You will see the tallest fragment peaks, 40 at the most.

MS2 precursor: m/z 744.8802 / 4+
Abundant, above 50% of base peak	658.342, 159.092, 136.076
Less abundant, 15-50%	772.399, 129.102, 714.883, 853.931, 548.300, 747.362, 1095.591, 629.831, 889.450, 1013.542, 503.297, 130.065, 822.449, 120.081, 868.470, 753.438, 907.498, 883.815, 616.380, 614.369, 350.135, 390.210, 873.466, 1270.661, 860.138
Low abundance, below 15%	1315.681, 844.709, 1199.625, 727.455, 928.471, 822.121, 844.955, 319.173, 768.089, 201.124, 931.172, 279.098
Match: KSVWILGGDGWAYDIGYGGLDHILASGR (firm)
Modifications: none
Chemical formula: C137H202N36O39
Theoretical neutral mass: 2975.4930 Da
Error: -0.4 ppm
Backbone bonds with an ion: 16 of 27
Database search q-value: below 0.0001
Precursor neutral mass: 2975.492 Da
Residues whose order the peaks leave open: K1-I5, G7-G10, G18-L20, S26-R28
Ion assignments:
136.076 → imm. Y
159.092 → imm. W
279.098 → int. YD
319.173 → y3
350.135 → int. AYD
390.210 → y4
503.297 → y5
548.300 → y11^2
614.369 → b5
616.380 → y6
629.831 → y12^2
658.342 → y13^2
714.883 → y14^2
727.455 → b6
753.438 → y7
772.399 → y15^2
853.931 → y16^2
868.470 → y8
889.450 → y17^2
1013.542 → b10
1095.591 → y11
1199.625 → b11
1270.661 → b12
1315.681 → y13

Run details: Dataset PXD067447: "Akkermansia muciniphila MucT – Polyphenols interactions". The analysed material came from Akkermansia muciniphila ATCC BAA-835. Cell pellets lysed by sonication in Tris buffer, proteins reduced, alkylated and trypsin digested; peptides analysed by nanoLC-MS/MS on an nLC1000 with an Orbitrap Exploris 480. The sample: strain: MucT (ATCC BAA-835); material: cells; medium: basal medium; treatment: vehicle control; time: 21 h. The proteins had been digested by trypsin. The spectra come from Orbitrap Exploris 480, and fragmentation was by HCD.